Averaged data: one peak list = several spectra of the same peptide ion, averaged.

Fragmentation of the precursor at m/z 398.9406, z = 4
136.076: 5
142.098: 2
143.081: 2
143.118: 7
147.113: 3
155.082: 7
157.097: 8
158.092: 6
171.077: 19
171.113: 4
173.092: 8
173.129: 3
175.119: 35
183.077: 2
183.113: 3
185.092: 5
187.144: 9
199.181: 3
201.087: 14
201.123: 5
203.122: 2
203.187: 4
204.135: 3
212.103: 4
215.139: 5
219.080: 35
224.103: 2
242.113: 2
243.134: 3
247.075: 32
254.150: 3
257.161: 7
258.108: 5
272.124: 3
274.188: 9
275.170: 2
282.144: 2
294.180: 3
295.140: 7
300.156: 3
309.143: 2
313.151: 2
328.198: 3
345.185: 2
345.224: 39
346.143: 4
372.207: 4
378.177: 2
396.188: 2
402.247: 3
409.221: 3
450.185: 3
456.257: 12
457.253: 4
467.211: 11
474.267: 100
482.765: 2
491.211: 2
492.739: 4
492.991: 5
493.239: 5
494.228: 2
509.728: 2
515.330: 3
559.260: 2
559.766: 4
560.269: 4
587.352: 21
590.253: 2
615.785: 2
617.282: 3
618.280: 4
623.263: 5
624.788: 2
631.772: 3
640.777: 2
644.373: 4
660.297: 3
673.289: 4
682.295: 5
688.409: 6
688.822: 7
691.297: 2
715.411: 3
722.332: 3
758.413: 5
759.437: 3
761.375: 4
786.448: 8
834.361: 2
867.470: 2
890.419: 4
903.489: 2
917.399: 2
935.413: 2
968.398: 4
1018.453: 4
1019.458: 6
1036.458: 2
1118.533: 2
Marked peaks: 143.118 -> int. AV-CO; 155.082 -> int. PG; 157.097 -> int. SP-CO; 158.092 -> y1-NH3; 171.113 -> int. AV; 173.092 -> int. EA-CO; 175.119 -> y1; 183.077 -> int. EA-H2O; 185.092 -> int. SP; 187.144 -> int. TI-CO; 201.087 -> int. EA; 212.103 -> int. PGG; 215.139 -> int. TI; 219.080 -> a2; 224.103 -> int. SPG-H2O; 242.113 -> int. SPG; 243.134 -> int. IE; 247.075 -> b2; 257.161 -> y2-NH3; 274.188 -> y2; 282.144 -> int. EAV-H2O; 294.180 -> y5++; 300.156 -> int. EAV; 313.151 -> int. PGGT; 328.198 -> y3-NH3; 345.224 -> y3; 346.143 -> b3; 456.257 -> y4-H2O; 457.253 -> y4-H2O isotope; 474.267 -> y4; 587.352 -> y5; 903.489 -> y9
Peptide: DMVC[+57.0215]SPGGTTIEAVR
Conf.: 99%
PTMs: carbamidomethylation on C4
Calculated mass: 1591.7334 Da
Matched intensity: 61%
Bonds covered: 8 of 14
From protein: Pyrroline-5-carboxylate reductase (proC, P0A9L8)
Position in protein: 227-241
Protein's organism: Escherichia coli

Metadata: The sample comes from Escherichia coli. Tandem mass spectra were obtained by HCD.